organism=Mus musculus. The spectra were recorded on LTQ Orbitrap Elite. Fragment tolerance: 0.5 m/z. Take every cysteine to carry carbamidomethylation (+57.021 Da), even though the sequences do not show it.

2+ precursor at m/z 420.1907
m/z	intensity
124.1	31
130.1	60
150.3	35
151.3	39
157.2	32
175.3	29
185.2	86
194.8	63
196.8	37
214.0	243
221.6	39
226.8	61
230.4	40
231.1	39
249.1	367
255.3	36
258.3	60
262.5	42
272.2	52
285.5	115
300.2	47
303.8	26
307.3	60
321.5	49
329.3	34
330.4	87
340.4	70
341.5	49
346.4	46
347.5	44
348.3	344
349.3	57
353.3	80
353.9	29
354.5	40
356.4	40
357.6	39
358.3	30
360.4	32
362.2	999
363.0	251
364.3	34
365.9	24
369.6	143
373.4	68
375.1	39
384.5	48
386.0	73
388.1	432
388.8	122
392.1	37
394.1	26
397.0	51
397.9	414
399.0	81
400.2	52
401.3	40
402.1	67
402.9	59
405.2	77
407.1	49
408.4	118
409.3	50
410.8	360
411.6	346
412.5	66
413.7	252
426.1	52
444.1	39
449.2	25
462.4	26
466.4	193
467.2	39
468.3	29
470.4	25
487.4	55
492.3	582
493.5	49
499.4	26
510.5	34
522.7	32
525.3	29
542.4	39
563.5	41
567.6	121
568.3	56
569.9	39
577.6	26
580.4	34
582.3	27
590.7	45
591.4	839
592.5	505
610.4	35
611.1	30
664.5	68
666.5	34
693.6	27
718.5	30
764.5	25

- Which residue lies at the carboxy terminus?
  K, that is, lysine.

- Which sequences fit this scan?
  1. TM[Oxidation]VAGCGK, 95%

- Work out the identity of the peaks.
  249.1  b2+
330.4  b3-H2O+
348.3  b3+
364.3  y3+
369.6  y7++
410.8  precursor-H2O++
492.3  y5+
493.5  y5+ M+1
591.4  y6+

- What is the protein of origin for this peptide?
  CD151 antigen (Cd151, O35566), residues 187 to 194.

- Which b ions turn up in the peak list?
  b2 and b3.